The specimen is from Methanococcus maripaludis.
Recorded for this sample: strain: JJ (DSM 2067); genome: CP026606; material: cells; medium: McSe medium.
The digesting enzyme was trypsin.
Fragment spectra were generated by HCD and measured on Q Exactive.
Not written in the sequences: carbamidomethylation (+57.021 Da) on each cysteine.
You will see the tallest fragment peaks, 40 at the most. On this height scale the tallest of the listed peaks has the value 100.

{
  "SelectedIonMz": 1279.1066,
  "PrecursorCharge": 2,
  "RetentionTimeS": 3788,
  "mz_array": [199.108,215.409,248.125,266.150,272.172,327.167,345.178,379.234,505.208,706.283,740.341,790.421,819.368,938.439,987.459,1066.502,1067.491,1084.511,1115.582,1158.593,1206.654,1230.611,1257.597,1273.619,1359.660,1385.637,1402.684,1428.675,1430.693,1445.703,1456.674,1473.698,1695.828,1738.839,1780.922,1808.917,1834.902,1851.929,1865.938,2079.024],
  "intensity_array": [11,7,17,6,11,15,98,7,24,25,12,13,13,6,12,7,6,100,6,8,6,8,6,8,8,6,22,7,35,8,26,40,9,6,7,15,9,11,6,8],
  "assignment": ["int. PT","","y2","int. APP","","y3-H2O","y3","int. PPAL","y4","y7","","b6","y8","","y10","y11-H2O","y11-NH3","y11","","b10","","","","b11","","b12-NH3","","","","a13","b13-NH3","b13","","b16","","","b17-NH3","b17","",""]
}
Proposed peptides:
  (carb)-KELGYRPGVDDEAPPALGGSCPTQ: 0.25
  K(carb)ELGYRPGVDDEAPPALGGSCPTQ: 0.15
  other: 0.60
Same sequence; the site is what is uncertain.
Neutral mass: 2556.199 Da